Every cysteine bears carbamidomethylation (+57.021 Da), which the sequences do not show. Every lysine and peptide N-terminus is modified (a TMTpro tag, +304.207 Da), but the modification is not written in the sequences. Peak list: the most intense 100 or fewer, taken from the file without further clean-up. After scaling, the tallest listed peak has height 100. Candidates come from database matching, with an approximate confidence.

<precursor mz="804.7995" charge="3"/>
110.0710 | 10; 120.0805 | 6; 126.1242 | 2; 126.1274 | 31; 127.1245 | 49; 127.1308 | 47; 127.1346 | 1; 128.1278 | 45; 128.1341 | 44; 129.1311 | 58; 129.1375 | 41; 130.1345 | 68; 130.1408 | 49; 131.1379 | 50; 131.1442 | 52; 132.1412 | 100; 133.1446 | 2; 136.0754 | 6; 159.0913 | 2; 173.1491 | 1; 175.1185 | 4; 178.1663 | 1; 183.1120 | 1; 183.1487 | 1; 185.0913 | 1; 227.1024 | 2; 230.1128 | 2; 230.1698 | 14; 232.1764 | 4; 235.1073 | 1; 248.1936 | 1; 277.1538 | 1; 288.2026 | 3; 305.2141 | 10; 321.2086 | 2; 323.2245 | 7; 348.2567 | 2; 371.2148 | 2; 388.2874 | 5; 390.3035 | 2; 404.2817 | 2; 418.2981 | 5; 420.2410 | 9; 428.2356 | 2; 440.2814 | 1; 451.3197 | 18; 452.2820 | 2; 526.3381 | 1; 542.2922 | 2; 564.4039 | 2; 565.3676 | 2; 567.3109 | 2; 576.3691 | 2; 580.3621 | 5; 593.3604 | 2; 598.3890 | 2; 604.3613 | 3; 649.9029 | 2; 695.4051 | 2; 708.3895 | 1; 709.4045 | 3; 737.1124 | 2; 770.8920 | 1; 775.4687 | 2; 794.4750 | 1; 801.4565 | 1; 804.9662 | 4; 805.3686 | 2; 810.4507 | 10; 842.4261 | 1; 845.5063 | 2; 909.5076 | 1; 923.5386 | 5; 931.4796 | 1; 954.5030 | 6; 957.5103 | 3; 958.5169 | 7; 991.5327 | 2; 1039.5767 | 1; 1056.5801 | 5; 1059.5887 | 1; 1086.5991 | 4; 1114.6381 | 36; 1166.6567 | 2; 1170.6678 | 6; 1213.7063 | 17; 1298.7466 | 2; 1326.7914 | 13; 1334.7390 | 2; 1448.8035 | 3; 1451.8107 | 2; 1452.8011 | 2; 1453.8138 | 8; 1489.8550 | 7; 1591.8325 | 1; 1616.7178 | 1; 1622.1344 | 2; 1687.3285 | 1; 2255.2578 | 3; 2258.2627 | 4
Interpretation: DFKDVIYLTEEK 0.99
Modifications: only the fixed ones
Molecular formula: C93[13C]21H181N17[15N]6O32
Matched intensity: 81%
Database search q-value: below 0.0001
Protein match: Ubiquitin-protein ligase E3A (Ube3a, O08759)
Residues the ladder does not order: K3-D4
Identified fragments: 120.0805: F immonium, 126.1242: tag reporter, 126.1274: tag reporter, 127.1245: tag reporter, 127.1308: tag reporter, 127.1346: tag reporter, 128.1278: tag reporter, 128.1341: tag reporter, 129.1311: tag reporter, 129.1375: tag reporter, 130.1345: tag reporter, 130.1408: tag reporter, 131.1379: tag reporter, 131.1442: tag reporter, 132.1412: tag reporter, 133.1446: tag reporter, 136.0754: Y immonium, 277.1538: int IY, 305.2141: whole tag, 420.2410: b1, 451.3197: y1, 567.3109: b2, 580.3621: y2, 695.4051: int FKD, 709.4045: y3, 794.4750: int FKDV, 810.4507: y4, 923.5386: y5, 1086.5991: y6, 1114.6381: b4, 1213.7063: b5, 1298.7466: y8, 1326.7914: b6, 1489.8550: b7

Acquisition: The sample was prepared from Mus musculus. Sample conditions: material: chondrocytes; extract: total protein (unenriched); fraction: 06. Digest: trypsin. Acquisition was done on Orbitrap Fusion Lumos.